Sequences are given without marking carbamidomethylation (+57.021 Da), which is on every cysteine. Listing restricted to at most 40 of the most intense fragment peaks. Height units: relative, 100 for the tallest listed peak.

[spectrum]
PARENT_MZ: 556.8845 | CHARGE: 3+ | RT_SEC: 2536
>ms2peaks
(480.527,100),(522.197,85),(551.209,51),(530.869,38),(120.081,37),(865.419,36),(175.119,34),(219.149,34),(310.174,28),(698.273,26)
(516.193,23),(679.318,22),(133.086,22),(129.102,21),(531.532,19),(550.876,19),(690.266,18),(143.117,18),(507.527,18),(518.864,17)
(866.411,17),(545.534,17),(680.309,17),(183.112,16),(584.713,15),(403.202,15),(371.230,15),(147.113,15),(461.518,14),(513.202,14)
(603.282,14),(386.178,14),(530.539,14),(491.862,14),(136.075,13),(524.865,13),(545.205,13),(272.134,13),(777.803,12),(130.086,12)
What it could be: unidentified

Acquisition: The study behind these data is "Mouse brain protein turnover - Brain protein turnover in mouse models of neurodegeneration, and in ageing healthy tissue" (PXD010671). Organism of origin: Mus musculus. The sample: medium: heavy lysine (13C6-lysine) diet. Protease used: trypsin. Spectra from Q Exactive, fragmentation method HCD.